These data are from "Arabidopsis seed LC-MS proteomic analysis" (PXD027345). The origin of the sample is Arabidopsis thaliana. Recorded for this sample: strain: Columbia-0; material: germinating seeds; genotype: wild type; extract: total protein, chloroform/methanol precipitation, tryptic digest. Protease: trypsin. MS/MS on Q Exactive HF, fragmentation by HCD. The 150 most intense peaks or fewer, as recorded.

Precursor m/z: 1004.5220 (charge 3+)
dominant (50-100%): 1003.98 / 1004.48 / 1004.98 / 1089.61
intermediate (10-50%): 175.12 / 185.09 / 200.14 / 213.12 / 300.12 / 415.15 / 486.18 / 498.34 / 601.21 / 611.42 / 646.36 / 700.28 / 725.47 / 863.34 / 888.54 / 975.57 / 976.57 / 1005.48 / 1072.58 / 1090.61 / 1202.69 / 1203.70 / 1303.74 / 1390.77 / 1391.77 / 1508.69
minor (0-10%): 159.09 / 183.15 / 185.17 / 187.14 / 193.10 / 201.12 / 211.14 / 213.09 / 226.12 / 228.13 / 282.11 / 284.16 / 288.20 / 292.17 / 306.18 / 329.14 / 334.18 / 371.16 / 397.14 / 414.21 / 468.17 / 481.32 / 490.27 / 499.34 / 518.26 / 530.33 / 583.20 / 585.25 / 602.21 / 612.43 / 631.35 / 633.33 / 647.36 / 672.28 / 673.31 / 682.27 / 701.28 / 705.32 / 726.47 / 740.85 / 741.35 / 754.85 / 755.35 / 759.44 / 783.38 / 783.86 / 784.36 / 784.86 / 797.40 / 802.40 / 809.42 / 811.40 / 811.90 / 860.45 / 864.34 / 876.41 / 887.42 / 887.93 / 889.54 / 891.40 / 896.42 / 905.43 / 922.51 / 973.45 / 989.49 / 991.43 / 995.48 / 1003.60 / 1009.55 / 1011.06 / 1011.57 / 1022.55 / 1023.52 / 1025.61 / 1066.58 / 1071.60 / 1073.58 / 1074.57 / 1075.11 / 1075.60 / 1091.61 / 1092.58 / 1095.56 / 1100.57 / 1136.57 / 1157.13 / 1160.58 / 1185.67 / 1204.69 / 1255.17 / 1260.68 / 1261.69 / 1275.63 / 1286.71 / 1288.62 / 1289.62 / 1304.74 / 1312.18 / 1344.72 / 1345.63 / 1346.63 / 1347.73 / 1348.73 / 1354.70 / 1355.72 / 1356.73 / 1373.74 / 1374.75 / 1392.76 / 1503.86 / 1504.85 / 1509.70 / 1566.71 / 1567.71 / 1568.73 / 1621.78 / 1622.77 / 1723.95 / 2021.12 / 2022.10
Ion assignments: y1 175.12; y2 288.20; y4 498.34; y5 611.42; y6 725.47; y7 888.54; y8 975.57; y9 1089.61; y10 1202.69; y11 1303.74; y12 1390.77; y13 1503.86; y15 1723.95; y18 2021.12; y18++ 1011.06; y19++ 1075.11; b2 213.09; b3 300.12; b4 415.15; b5 486.18; b6 601.21; b7 700.28; b8 863.34; b9 991.43; b12 1288.62; b13 1345.63; b14 1508.69; b14++ 754.85; b15 1621.78; b15++ 811.40; b17++ 905.43; y4-NH3 481.32; y9-H2O 1071.60; y9-NH3 1072.58; y10-NH3 1185.67; y11-NH3 1286.71; y12-NH3 1373.74; y22-NH3++ 1255.17; b3-H2O 282.11; b4-H2O 397.14; b5-H2O 468.17; b6-H2O 583.20; b7-H2O 682.27; b17-H2O++ 896.42; a2 185.09; int. LP-CO 183.15; int. LN-CO 200.14; int. SL 201.12; int. LP 211.14; int. LN 228.13; int. YK 292.17; int. LGY 334.18; int. PSDA 371.16; int. PSLGY 518.26; int. PSDADV 585.25; int. PSLGYI 631.35; y4 M+1 499.34; b6 M+1 602.21; y5 M+1 612.43; b7 M+1 701.28; y6 M+1 726.47; b14++ M+1 755.35; b15++ M+1 811.90; b8 M+1 864.34; y7 M+1 889.54; y8 M+1 976.57; y18++ M+1 1011.57; y9-NH3 M+1 1073.58; y9 M+1 1090.61; y9 M+2 1091.61; y10 M+1 1203.70; y10 M+2 1204.69; b12 M+1 1289.62; y11 M+1 1304.74; b13 M+1 1346.63; y12-NH3 M+1 1374.75; y12 M+1 1391.77; y13 M+1 1504.85; b14 M+1 1509.70; b15 M+1 1622.77
Proposed peptides: {"DPSDADVYKPSLGYISTLNSYNLPILR": "99%"}
Modified residues: none
Chemical formula: C136H211N33O44
Calculated monoisotopic mass: 3010.5288 Da
Bond coverage: 22 of 26
Taxon: Arabidopsis thaliana
Termini: one end was not made by the enzyme